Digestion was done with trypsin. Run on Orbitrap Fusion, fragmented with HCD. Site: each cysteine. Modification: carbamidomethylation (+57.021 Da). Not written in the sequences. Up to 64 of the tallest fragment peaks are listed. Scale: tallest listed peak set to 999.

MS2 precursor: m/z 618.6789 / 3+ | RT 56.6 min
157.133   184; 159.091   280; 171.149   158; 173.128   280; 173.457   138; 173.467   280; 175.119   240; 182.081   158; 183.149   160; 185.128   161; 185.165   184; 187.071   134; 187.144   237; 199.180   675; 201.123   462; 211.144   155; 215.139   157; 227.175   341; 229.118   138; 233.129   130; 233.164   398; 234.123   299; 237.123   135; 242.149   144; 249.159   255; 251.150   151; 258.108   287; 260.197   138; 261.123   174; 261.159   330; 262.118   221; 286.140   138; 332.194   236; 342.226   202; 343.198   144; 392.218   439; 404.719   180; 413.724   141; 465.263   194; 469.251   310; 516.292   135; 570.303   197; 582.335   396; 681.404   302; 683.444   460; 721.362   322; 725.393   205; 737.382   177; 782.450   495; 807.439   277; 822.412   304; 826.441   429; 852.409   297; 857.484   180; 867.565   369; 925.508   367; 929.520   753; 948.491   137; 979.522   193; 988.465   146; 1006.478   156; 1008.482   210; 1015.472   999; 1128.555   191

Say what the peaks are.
[(261.159, "y3 +GGK"), (332.194, "y4 +A"), (469.251, "y5 +H"), (582.335, "y6 +L"), (681.404, "y7 +V"), (782.450, "y8 +T"), (929.520, "y9 +F"), (465.263, "y9^2+"), (725.393, "b7"), (826.441, "b8 +T"), (413.724, "b8^2+"), (925.508, "b9 +V"), (233.129, "b5-H2O^2+"), (404.719, "b8-H2O^2+")]

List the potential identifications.
TGRPALETVFTVLHAGGK
Chance of being right: 99%
Alternative assignments: -

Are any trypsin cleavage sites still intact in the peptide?
No site was missed.

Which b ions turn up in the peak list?
b7, b8 and b9.

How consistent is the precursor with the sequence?
The deviation from the calculated m/z of 618.6793 is -0.6 ppm.